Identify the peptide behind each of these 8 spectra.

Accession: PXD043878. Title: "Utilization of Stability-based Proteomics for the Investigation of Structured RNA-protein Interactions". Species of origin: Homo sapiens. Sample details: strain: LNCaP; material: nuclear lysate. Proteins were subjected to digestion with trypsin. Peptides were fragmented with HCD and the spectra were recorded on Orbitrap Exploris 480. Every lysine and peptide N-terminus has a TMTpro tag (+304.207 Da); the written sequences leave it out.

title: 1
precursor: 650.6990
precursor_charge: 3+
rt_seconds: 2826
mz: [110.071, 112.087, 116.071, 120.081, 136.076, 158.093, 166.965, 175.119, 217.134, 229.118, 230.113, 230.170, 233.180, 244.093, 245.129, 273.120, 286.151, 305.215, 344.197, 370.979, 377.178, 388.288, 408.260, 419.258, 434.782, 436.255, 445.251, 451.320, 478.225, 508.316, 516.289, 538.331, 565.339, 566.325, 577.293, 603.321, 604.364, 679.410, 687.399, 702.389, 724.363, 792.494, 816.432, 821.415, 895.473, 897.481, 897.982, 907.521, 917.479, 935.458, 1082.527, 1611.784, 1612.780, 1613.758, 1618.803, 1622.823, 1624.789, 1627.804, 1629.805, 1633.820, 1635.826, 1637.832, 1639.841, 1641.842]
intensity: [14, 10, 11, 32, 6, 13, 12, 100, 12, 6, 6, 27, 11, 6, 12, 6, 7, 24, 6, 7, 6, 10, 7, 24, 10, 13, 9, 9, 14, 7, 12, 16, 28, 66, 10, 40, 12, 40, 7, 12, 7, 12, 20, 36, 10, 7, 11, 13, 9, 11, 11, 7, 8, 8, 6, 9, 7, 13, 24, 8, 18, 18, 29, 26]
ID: MKFNPFVTSDR (prob. 0.99)
Monoisotopic mass: 1949.0690 Da | Explained intensity: 36% | Cleavages seen: 9 of 10 | Neutral mass: 1949.075 Da
Assignments: immonium R-NH3 112.09, immonium F 120.08, y1-NH3 158.09, y1 175.12, y2-NH3 273.12, whole tag 305.22, int(PFV) 344.20, y3 377.18, a1 408.26, b2(2+) 434.78, b1 436.26, y4 478.23, b3(2+) 508.32, b4(2+) 565.34, y5 577.29, b6(2+) 687.40, y6 724.36, y7 821.42, y8 935.46, y9 1082.53

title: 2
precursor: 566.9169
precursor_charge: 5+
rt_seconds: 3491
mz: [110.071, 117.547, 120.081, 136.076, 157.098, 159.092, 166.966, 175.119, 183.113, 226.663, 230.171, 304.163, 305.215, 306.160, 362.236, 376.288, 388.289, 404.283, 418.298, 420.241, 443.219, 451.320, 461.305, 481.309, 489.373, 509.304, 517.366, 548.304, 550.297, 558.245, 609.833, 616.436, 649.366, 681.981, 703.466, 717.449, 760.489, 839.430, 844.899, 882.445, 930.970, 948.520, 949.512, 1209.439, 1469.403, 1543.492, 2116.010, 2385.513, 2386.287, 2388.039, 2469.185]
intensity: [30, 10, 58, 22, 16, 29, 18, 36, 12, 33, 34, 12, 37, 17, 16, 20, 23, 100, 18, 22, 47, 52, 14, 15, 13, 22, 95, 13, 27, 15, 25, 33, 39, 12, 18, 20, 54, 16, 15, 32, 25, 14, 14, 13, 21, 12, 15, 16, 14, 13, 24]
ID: VLVSGLPPSGSWQDLKDHMR (prob. 0.99)
Monoisotopic mass: 2829.5457 Da | Explained intensity: 47% | Cleavages seen: 12 of 19 | From protein: Serine/arginine-rich splicing factor 9 (SRSF9, Q13242) | Neutral mass: 2829.548 Da
Assignments: immonium H 110.07, immonium W 159.09, y1 175.12, whole tag 305.22, y2 306.16, a1 376.29, b1 404.28, y3 443.22, a2 489.37, b2 517.37, y4 558.25, y7(2+) 609.83, b3 616.44, b4 703.47, b5 760.49, y12(2+) 882.45, y13(2+) 930.97

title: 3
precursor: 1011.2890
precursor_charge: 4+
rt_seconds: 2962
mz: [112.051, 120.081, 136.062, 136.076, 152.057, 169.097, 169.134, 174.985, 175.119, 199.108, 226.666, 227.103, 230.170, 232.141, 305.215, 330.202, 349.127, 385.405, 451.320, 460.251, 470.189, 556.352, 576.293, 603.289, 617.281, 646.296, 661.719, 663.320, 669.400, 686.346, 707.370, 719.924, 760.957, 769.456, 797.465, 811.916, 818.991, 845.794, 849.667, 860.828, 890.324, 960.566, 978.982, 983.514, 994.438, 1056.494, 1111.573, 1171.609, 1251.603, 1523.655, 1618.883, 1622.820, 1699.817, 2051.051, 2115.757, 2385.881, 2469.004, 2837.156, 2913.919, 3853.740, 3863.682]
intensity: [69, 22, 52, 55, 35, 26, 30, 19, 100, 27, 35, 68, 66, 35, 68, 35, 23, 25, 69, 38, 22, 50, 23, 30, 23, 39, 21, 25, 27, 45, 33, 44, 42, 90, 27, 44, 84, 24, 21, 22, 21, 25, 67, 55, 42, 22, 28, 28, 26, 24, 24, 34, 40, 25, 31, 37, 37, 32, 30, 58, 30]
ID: SSVKTPETVVPAAPELQPSTSTDQPVTPEPTSR (prob. 0.90)
Monoisotopic mass: 4041.1403 Da | Explained intensity: 28% | Cleavages seen: 11 of 32 | From protein: Mediator of DNA damage checkpoint protein 1 (MDC1, Q14676) | Neutral mass: 4041.127 Da
Assignments: y1 175.12, whole tag 305.22, y4 460.25, b5(2+) 556.35, b7(2+) 669.40, y6 686.35, b8(2+) 719.92, b9(2+) 769.46, b10(2+) 818.99, y9 983.51, y10 1111.57, y16 1699.82

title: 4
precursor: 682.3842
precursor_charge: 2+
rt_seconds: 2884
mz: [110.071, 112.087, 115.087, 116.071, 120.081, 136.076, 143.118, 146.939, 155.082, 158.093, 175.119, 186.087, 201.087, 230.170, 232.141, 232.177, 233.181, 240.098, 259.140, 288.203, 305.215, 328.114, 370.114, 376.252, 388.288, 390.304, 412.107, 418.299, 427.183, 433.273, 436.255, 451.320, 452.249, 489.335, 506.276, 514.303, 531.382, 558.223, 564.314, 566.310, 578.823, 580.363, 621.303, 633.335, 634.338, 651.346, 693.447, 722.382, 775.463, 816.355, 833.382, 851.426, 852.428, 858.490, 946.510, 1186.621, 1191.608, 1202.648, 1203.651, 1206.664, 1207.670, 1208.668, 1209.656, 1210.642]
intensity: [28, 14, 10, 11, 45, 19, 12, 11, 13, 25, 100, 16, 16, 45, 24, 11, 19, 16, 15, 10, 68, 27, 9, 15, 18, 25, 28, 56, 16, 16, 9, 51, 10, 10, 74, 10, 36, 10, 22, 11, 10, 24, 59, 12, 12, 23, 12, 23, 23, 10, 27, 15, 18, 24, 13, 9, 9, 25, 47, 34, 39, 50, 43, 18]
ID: LIPDDVMTR (prob. 0.99)
Monoisotopic mass: 1362.7502 Da | Explained intensity: 38% | Cleavages seen: 5 of 8 | From protein: GTP:AMP phosphotransferase AK3, mitochondrial (AK3, Q9UIJ7) | Neutral mass: 1362.754 Da
Assignments: immonium R-NH3 112.09, y1-NH3 158.09, y1 175.12, y2-NH3 259.14, whole tag 305.22, int(PDD) 328.11, a1 390.30, b1 418.30, int(PDDV) 427.18, y4 506.28, b2 531.38, int(PDDVM) 558.22, y5 621.30, y7-NH3 816.36, y7 833.38, b5 858.49

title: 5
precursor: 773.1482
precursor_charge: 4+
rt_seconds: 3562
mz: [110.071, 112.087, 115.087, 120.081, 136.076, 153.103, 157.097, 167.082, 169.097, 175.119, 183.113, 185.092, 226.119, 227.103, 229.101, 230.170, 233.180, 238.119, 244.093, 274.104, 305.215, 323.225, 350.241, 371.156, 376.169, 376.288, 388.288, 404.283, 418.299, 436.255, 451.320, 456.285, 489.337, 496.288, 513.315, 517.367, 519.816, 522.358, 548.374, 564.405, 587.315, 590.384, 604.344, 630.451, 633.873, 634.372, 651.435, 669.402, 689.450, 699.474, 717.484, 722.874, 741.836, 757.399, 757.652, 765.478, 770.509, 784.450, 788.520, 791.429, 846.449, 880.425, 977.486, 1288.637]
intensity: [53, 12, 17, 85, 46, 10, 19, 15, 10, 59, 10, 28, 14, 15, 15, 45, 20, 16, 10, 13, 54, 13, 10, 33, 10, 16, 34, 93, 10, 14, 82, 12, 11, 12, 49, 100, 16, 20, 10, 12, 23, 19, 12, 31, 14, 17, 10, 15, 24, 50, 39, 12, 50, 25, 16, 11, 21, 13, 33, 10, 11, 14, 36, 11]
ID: RTTYLVLDEADRM[Oxidation]LDMGFEPQIR (prob. 0.90)
Monoisotopic mass: 3088.5646 Da | Explained intensity: 26% | Cleavages seen: 7 of 22 | From protein: Probable ATP-dependent RNA helicase DDX5 (DDX5, P17844) | Neutral mass: 3088.564 Da
Assignments: immonium R-NH3 112.09, immonium F 120.08, immonium Y 136.08, y1 175.12, whole tag 305.22, y4-NH3 496.29, y4 513.32, b6(2+) 519.82, b8(2+) 633.87, b8(2+) isotope 634.37, b11(2+) 791.43, y7 846.45, y8 977.49, y11-CH4SO 1288.64

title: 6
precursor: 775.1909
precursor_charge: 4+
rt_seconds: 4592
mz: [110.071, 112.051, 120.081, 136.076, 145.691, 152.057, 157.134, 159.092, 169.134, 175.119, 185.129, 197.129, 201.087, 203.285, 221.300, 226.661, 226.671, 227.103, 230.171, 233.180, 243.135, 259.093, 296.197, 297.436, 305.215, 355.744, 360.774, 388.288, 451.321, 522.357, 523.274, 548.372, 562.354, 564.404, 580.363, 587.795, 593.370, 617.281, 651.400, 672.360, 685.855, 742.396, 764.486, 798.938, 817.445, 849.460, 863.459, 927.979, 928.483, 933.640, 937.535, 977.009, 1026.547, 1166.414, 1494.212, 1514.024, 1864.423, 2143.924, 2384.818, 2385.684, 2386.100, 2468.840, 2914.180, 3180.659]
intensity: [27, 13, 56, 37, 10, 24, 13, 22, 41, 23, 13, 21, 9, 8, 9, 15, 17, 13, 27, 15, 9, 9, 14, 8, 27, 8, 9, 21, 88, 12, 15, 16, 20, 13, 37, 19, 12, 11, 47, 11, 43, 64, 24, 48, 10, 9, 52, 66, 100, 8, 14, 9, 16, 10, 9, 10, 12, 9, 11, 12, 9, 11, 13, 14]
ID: AWRDPDEPVLLEEPVVLALAEK (prob. 0.99)
Monoisotopic mass: 3096.7356 Da | Explained intensity: 49% | Cleavages seen: 11 of 21 | From protein: Aldo-keto reductase family 1 member A1 (AKR1A1, P14550) | Neutral mass: 3096.734 Da
Assignments: immonium W 159.09, int(PVV) 296.20, whole tag 305.22, y1 451.32, b6(2+) 523.27, y2-H2O 562.35, y2 580.36, b7(2+) 587.80, y3 651.40, b9(2+) 685.86, b10(2+) 742.40, y4 764.49, b11(2+) 798.94, b12(2+) 863.46, b13(2+) 927.98, b13(2+) isotope 928.48

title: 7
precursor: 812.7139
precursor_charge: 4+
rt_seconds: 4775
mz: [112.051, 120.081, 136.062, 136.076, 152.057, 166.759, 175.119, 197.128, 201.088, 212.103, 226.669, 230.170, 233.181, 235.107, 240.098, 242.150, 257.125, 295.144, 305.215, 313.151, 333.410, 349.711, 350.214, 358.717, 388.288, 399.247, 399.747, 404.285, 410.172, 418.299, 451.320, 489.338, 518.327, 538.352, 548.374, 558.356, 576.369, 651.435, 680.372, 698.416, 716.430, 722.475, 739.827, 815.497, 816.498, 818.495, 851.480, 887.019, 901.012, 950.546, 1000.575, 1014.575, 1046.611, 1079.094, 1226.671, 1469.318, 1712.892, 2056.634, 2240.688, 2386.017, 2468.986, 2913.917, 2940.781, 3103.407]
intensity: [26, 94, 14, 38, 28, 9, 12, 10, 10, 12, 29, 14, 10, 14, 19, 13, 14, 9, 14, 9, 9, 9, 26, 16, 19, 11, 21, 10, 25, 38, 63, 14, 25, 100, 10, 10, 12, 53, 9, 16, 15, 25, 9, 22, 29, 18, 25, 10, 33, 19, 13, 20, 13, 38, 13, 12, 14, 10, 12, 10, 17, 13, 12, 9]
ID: IASLEVENQSLRGVVQELQQAISK (prob. 0.99)
Monoisotopic mass: 3246.8433 Da | Explained intensity: 39% | Cleavages seen: 14 of 23 | From protein: Elongation factor 1-delta (EEF1D, P29692) | Neutral mass: 3246.826 Da
Assignments: whole tag 305.22, b1 418.30, y1 451.32, b2 489.34, y2 538.35, a3 548.37, b3-H2O 558.36, b3 576.37, y3 651.44, y4 722.48, b5 818.50, b13(2+) 851.48, b14(2+) 901.01, b15(2+) 950.55, b16(2+) 1014.58, b7 1046.61, b17(2+) 1079.09

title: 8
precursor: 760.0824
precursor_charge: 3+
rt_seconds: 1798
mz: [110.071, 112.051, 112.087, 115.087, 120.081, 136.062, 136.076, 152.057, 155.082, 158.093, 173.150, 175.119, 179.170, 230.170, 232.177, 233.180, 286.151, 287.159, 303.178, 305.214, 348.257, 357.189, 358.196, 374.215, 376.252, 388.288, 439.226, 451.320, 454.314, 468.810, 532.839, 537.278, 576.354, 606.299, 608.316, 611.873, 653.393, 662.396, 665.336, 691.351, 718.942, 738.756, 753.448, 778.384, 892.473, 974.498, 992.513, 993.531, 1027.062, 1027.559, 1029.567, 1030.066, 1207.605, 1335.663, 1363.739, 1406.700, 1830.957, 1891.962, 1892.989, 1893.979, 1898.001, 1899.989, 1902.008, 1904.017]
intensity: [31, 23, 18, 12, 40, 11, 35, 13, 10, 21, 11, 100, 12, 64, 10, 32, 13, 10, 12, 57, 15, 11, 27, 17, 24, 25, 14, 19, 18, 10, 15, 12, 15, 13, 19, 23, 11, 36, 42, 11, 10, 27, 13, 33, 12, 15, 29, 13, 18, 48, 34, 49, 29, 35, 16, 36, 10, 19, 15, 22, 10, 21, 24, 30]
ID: AKAGAGSATLSM[Oxidation]AYAGAR (prob. 0.99)
Monoisotopic mass: 2277.2396 Da | Explained intensity: 46% | Cleavages seen: 12 of 17 | From protein: Malate dehydrogenase, mitochondrial (MDH2, P40926) | Neutral mass: 2277.225 Da
Assignments: immonium R-NH3 112.09, immonium Y 136.08, y1-NH3 158.09, y1 175.12, y3-NH3 286.15, y3 303.18, whole tag 305.21, a1 348.26, y4-NH3 357.19, y4 374.22, b1 376.25, b4(2+) 468.81, b6(2+) 532.84, y5 537.28, b7(2+) 576.35, y6 608.32, b8(2+) 611.87, b9-H2O(2+) 653.39, b9(2+) 662.40, y7-CH4SO 691.35, b10(2+) 718.94, precursor-CH4SO(3+) 738.76, b11-H2O(2+) 753.45, y8-CH4SO 778.38, y10-CH4SO 992.51, y13-CH4SO 1207.61, y15-CH4SO 1335.66, y16-CH4SO 1406.70